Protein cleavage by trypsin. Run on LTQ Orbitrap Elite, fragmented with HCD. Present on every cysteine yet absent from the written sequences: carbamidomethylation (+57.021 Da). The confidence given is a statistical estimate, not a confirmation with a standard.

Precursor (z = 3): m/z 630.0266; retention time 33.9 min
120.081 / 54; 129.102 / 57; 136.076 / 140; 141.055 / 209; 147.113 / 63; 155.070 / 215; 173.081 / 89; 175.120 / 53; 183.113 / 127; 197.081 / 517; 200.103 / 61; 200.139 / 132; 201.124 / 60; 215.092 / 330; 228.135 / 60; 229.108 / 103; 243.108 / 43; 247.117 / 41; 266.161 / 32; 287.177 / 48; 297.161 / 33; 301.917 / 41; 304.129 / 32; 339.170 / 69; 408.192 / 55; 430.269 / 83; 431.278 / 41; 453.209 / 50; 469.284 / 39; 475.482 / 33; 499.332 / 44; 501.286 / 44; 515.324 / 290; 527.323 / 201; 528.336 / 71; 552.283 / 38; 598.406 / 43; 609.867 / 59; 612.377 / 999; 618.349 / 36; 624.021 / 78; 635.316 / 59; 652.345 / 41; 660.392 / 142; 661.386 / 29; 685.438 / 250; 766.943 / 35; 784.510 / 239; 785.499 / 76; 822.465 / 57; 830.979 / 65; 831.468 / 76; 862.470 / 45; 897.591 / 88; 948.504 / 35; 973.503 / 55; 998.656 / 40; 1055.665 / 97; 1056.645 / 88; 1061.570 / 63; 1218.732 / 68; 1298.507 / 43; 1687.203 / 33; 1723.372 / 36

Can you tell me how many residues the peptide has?
17 residues in total.

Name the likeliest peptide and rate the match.
QVQNVTYGTLVSVRPVK (0.99)

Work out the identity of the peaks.
- y1-H2O, 129.102
- Imm-Y, 136.076
- y1, 147.113
- a2, 200.139
- b2, 228.135
- b3-NH3, 339.170
- b4-NH3, 453.209
- y4, 499.332
- y10^2, 528.336
- b5-NH3, 552.283
- y5, 598.406
- y11^2, 609.867
- precursor-H2O^3, 624.021
- b6-H2O, 652.345
- y12^2, 660.392
- y6, 685.438
- y14^2, 766.943
- y7, 784.510
- y15-NH3^2, 822.465
- y15^2, 830.979
- b16-H2O^2, 862.470
- y8, 897.591
- y10, 1055.665
- y11, 1218.732